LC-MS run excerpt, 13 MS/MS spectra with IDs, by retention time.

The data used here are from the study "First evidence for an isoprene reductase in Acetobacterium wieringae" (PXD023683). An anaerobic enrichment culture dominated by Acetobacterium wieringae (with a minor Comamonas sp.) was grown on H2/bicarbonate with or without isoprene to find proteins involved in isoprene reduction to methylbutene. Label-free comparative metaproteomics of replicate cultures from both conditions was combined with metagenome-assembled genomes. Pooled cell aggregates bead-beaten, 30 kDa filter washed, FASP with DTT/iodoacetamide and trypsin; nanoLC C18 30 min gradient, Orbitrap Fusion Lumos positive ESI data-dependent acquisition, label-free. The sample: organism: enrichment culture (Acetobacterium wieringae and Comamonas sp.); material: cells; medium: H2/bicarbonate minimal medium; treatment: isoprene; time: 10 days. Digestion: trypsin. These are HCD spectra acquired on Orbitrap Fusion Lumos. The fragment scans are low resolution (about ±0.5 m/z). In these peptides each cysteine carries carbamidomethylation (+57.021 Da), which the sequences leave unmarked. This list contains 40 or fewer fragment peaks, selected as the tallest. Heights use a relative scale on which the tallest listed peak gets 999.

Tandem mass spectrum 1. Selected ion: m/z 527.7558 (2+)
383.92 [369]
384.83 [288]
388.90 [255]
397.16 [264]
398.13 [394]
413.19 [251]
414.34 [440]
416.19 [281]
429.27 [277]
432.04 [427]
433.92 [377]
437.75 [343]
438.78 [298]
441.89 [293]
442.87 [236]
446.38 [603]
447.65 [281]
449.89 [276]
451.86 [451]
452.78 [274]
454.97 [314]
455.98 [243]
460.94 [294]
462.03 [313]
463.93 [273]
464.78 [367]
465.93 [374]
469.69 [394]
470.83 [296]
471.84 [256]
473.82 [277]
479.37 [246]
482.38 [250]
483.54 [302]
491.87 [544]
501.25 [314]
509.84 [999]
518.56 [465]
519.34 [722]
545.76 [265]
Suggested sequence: YDEKKEDK
Match confidence: probable
Modifications: none
Error: -0.8 ppm
Share of listed intensity explained: 8%
Backbone bonds with an ion: 1 of 7
Measured neutral mass: 1053.497 Da
Identified fragments: 518.56 precursor-H2O²⁺, 519.34 y4

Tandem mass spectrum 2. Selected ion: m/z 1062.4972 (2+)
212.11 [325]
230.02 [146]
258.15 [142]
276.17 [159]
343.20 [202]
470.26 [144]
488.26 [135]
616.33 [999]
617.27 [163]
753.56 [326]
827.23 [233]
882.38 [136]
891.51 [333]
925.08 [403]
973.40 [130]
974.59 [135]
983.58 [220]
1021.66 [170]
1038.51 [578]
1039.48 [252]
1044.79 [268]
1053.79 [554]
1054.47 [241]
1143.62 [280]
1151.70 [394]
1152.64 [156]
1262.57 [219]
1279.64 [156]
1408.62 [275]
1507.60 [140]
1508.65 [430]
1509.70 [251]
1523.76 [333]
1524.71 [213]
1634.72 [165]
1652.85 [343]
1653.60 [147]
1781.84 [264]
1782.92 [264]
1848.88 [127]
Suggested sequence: GTALEEDEQLGNNHPKDEK
Match confidence: secure
Modifications: none
Error: +1.5 ppm
Share of listed intensity explained: 87%
Backbone bonds with an ion: 13 of 18
Measured neutral mass: 2122.980 Da
Identified fragments: 212.11 b3-H2O, 230.02 b3, 258.15 y2-H2O, 276.17 y2, 343.20 b4, 616.33 y5, 617.27 y5 M+1, 753.56 y6, 827.23 y14²⁺ or b8-H2O, 891.51 y15²⁺, 925.08 b17²⁺, 973.40 b9, 974.59 y17-H2O²⁺, 983.58 y17²⁺, 1038.51 y9, 1039.48 y9 M+1, 1053.79 precursor-H2O²⁺, 1143.62 b11, 1151.70 y10, 1152.64 y10 M+1, 1262.57 y11-NH3, 1279.64 y11, 1408.62 y12, 1508.65 b14, 1509.70 b14 M+1, 1523.76 y13, 1524.71 y13 M+1, 1634.72 y14-H2O, 1652.85 y14, 1781.84 y15, 1782.92 y15 M+1, 1848.88 b17

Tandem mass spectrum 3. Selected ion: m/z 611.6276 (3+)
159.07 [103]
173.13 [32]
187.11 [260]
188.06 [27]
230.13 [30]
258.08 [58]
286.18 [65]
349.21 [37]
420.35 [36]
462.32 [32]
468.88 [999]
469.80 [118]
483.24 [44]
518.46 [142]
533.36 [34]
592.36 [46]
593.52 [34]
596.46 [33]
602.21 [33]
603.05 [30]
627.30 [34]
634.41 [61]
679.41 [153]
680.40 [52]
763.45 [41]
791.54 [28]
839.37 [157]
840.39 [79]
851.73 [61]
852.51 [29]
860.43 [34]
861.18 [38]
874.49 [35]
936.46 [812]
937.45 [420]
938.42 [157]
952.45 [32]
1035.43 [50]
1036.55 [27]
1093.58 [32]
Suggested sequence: ISDSHTVSDQETALMAK
Match confidence: probable
Modifications: none
Error: -0.7 ppm
Share of listed intensity explained: 10%
Backbone bonds with an ion: 8 of 16
Measured neutral mass: 1831.861 Da
Identified fragments: 159.07 b3²⁺, 173.13 a2, 349.21 y3, 462.32 y4, 533.36 y5, 634.41 y6, 763.45 y7, 860.43 y16²⁺, 874.49 y8-NH3, 1093.58 y10

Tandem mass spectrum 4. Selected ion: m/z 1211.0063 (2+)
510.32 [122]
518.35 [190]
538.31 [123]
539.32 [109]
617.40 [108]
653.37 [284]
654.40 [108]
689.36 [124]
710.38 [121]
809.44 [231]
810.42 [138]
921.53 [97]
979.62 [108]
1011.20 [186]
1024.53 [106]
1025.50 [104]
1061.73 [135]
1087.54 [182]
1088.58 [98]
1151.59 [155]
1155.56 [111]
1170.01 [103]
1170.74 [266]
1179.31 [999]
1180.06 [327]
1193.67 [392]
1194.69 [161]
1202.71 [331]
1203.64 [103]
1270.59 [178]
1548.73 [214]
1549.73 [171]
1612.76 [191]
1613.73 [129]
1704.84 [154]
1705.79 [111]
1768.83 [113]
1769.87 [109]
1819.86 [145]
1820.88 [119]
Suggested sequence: IGETHDGVSQMDWM(+15.99)EQEQER
Match confidence: secure
Modifications: oxidation on M14
Error: -1.2 ppm
Share of listed intensity explained: 37%
Backbone bonds with an ion: 10 of 19
Measured neutral mass: 2419.998 Da
Identified fragments: 510.32 a5, 538.31 b5, 653.37 b6, 654.40 b6 M+1, 689.36 y5, 710.38 b7, 809.44 b8, 810.42 b8 M+1, 1011.20 y16²⁺, 1024.53 b10, 1061.73 y17²⁺, 1151.59 y8, 1155.56 b11, 1270.59 b12, 1612.76 y12, 1613.73 y12 M+1, 1768.83 y14, 1769.87 y14 M+1

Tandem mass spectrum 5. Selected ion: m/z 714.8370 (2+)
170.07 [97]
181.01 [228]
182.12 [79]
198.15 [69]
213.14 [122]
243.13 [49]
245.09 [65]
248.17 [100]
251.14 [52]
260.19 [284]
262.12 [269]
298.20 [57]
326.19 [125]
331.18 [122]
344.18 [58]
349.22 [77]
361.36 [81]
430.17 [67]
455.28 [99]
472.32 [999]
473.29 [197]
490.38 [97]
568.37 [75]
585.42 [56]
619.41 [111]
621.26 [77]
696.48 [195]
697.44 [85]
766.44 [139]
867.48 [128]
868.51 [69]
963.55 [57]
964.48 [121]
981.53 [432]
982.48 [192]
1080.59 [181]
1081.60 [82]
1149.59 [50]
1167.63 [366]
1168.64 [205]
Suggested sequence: NM(+15.99)SVNTFEEITK
Match confidence: secure
Modifications: oxidation on M2
Error: -0.6 ppm
Share of listed intensity explained: 68%
Backbone bonds with an ion: 9 of 11
Measured neutral mass: 1427.659 Da
Identified fragments: 245.09 b2-NH3, 248.17 y2, 262.12 b2, 331.18 b3-H2O, 344.18 y3-NH3, 349.22 b3, 361.36 y3, 430.17 b4-H2O, 472.32 y4-H2O, 490.38 y4, 619.41 y5, 766.44 y6, 867.48 y7, 868.51 y7 M+1, 963.55 y8-H2O, 964.48 y8-NH3, 981.53 y8, 982.48 y8 M+1, 1080.59 y9, 1081.60 y9 M+1, 1149.59 y10-H2O, 1167.63 y10, 1168.64 y10 M+1

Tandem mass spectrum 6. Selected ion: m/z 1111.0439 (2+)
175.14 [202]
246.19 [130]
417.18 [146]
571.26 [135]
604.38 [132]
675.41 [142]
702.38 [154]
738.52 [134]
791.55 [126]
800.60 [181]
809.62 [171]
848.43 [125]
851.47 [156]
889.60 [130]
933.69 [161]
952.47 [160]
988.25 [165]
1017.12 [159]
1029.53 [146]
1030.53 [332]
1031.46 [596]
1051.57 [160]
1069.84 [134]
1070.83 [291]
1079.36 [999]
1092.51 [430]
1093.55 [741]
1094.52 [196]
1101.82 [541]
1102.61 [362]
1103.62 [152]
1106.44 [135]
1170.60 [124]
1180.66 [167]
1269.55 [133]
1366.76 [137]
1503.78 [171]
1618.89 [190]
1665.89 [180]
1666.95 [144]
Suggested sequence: VM(+15.99)SGVLDHSVEVYNATQEVK
Match confidence: probable
Modifications: oxidation on M2
Error: -0.0 ppm
Share of listed intensity explained: 28%
Backbone bonds with an ion: 10 of 19
Measured neutral mass: 2220.073 Da
Identified fragments: 246.19 y2, 604.38 y5, 675.41 y6, 809.62 b15²⁺, 952.47 y8, 988.25 y18²⁺, 1051.57 y9, 1101.82 precursor-H2O²⁺, 1170.60 b11, 1180.66 y10, 1269.55 b12, 1366.76 y12, 1503.78 y13, 1618.89 y14

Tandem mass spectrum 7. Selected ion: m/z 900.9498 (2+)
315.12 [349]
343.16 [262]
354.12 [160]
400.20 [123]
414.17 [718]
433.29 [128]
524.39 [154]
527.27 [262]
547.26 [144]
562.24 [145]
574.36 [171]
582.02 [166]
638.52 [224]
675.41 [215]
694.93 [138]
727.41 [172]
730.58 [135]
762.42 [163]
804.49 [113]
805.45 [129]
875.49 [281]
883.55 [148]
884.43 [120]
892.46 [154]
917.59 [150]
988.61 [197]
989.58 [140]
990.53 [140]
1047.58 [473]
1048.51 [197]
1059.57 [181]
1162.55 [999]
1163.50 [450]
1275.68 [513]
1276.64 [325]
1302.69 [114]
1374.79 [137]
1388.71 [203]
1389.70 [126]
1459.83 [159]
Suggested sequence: VAEQANEAALEIEANTK
Match confidence: probable
Modifications: none
Error: -2.8 ppm
Share of listed intensity explained: 16%
Backbone bonds with an ion: 8 of 16
Measured neutral mass: 1799.885 Da
Identified fragments: 400.20 a4, 433.29 y4, 562.24 y5, 675.41 y6, 804.49 y7, 917.59 y8, 988.61 y9, 989.58 y9 M+1, 1059.57 y10, 1302.69 y12

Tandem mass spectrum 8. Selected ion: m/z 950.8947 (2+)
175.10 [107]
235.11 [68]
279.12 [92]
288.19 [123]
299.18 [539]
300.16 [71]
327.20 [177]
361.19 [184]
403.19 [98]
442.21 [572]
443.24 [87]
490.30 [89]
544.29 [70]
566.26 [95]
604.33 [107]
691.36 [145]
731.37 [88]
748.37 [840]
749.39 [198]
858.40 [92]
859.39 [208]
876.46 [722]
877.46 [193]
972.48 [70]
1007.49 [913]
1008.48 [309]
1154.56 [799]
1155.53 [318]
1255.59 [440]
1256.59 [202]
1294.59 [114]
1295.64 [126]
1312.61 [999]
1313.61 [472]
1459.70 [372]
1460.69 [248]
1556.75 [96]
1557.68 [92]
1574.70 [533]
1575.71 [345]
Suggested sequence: YYDFGTFMQGSNEGER
Match confidence: secure
Modifications: none
Error: +0.8 ppm
Share of listed intensity explained: 93%
Backbone bonds with an ion: 13 of 15
Measured neutral mass: 1899.775 Da
Identified fragments: 175.10 y1, 299.18 a2, 327.20 b2, 361.19 y3, 442.21 b3, 443.24 b3 M+1, 490.30 y4, 604.33 y5, 691.36 y6, 731.37 y7-NH3, 748.37 y7, 749.39 y7 M+1, 858.40 y8-H2O, 859.39 y8-NH3, 876.46 y8, 877.46 y8 M+1, 1007.49 y9, 1008.48 y9 M+1, 1154.56 y10, 1155.53 y10 M+1, 1255.59 y11, 1256.59 y11 M+1, 1294.59 y12-H2O, 1295.64 y12-NH3, 1312.61 y12, 1313.61 y12 M+1, 1459.70 y13, 1460.69 y13 M+1, 1556.75 y14-H2O, 1574.70 y14, 1575.71 y14 M+1

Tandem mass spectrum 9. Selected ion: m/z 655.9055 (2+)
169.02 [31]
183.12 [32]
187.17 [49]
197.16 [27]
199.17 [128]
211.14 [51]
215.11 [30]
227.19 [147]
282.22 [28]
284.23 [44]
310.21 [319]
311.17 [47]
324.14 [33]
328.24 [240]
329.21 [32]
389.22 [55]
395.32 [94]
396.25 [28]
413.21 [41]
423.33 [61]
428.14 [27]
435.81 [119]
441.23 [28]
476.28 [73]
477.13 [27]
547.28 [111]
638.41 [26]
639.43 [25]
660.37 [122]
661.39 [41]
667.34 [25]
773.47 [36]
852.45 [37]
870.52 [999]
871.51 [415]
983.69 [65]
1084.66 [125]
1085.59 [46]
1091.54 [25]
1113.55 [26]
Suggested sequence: LLTIPIIASGGAGK
Match confidence: secure
Modifications: none
Error: -0.4 ppm
Share of listed intensity explained: 83%
Backbone bonds with an ion: 8 of 13
Measured neutral mass: 1309.796 Da
Identified fragments: 187.17 y2-NH3, 199.17 a2, 227.19 b2, 310.21 b3-H2O, 328.24 b3, 389.22 y5, 423.33 b4-H2O, 435.81 y10²⁺, 441.23 b4, 476.28 y6, 477.13 y6 M+1, 547.28 y7, 660.37 y8, 661.39 y8 M+1, 773.47 y9, 852.45 y10-H2O, 870.52 y10, 871.51 y10 M+1, 983.69 y11, 1084.66 y12, 1085.59 y12 M+1

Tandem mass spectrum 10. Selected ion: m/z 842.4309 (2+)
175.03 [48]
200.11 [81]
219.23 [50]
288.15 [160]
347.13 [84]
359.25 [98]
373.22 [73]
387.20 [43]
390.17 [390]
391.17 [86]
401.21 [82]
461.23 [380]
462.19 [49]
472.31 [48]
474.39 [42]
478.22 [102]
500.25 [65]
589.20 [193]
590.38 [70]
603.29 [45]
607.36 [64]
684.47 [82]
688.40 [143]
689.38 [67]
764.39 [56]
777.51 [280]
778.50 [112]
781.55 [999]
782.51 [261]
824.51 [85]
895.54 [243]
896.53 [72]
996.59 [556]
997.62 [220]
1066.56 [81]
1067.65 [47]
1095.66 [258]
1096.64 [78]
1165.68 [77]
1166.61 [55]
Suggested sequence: (-17.03)-QMFAQVTNPPIDALR
Match confidence: secure
Modifications: cyclisation to pyroglutamate on the N-terminus
Error: +1.3 ppm
Share of listed intensity explained: 77%
Backbone bonds with an ion: 11 of 14
Measured neutral mass: 1682.847 Da
Identified fragments: 175.03 y1, 288.15 y2, 359.25 y3, 373.22 b3-NH3, 390.17 b3, 391.17 b3 M+1, 461.23 b4, 462.19 b4 M+1, 474.39 y4, 589.20 b5, 590.38 b5 M+1, 684.47 y6, 688.40 b6, 689.38 b6 M+1, 764.39 y7-NH3, 781.55 y7, 782.51 y7 M+1, 895.54 y8, 896.53 y8 M+1, 996.59 y9, 997.62 y9 M+1, 1095.66 y10, 1096.64 y10 M+1

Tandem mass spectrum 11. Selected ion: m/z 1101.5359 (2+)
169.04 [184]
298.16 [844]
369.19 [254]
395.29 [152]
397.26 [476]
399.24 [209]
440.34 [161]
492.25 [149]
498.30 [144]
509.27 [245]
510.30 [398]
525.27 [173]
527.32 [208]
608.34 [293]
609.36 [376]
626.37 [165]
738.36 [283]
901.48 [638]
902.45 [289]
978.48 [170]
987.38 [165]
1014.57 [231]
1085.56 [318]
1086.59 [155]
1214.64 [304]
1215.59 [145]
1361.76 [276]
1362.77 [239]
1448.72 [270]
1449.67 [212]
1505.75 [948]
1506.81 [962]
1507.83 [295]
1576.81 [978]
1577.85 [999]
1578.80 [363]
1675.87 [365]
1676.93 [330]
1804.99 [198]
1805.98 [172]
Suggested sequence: GATPAEVAGSFEAIYEVDTFK
Match confidence: secure
Modifications: none
Error: +2.0 ppm
Share of listed intensity explained: 76%
Backbone bonds with an ion: 15 of 20
Measured neutral mass: 2201.057 Da
Identified fragments: 395.29 y3, 492.25 y4-H2O, 509.27 b6-H2O, 510.30 y4, 527.32 b6, 608.34 b7-H2O, 609.36 y5, 626.37 b7, 738.36 y6, 901.48 y7, 902.45 y7 M+1, 987.38 y18²⁺, 1014.57 y8, 1085.56 y9, 1086.59 y9 M+1, 1214.64 y10, 1215.59 y10 M+1, 1361.76 y11, 1362.77 y11 M+1, 1448.72 y12, 1449.67 y12 M+1, 1505.75 y13, 1506.81 y13 M+1, 1576.81 y14, 1577.85 y14 M+1, 1675.87 y15, 1676.93 y15 M+1, 1804.99 y16, 1805.98 y16 M+1

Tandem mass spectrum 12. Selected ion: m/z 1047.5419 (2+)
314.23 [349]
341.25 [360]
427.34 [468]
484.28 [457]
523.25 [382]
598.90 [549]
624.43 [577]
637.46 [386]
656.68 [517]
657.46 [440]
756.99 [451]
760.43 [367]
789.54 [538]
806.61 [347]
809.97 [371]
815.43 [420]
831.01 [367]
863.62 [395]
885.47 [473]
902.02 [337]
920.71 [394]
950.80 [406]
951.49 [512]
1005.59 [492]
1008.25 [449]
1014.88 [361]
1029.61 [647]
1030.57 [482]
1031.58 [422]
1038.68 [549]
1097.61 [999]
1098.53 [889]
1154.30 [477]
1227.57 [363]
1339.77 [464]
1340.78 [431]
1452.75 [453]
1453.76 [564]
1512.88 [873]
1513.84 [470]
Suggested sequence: NLLAETILEPDTFNTGAFK
Match confidence: probable
Modifications: none
Error: +0.6 ppm
Share of listed intensity explained: 26%
Backbone bonds with an ion: 7 of 18
Measured neutral mass: 2093.069 Da
Identified fragments: 341.25 b3, 523.25 y5, 624.43 b6-H2O, 637.46 y6, 885.47 y8, 1038.68 precursor-H2O²⁺, 1097.61 y10, 1339.77 y12, 1340.78 y12 M+1, 1452.75 y13

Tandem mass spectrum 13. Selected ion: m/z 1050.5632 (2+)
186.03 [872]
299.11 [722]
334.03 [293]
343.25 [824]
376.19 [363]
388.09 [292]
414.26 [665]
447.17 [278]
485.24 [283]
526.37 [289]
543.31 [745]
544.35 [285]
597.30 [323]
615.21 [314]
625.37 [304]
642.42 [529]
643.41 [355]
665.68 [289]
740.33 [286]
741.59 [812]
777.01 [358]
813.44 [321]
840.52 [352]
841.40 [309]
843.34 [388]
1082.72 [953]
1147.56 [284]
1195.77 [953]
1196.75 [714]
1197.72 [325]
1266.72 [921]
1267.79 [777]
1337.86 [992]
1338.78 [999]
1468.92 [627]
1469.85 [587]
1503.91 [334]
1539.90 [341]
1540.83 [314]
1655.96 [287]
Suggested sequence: GQIFDAMAAINQVVVEAPVK
Match confidence: secure
Modifications: none
Error: +1.6 ppm
Share of listed intensity explained: 71%
Backbone bonds with an ion: 14 of 19
Measured neutral mass: 2099.112 Da
Identified fragments: 186.03 b2, 299.11 b3, 343.25 y3, 414.26 y4, 526.37 y5-NH3, 543.31 y5, 615.21 b6-NH3, 642.42 y6, 741.59 y7, 840.52 y8, 1082.72 y10, 1195.77 y11, 1196.75 y11 M+1, 1266.72 y12, 1267.79 y12 M+1, 1337.86 y13, 1338.78 y13 M+1, 1468.92 y14, 1469.85 y14 M+1, 1539.90 y15, 1540.83 y15 M+1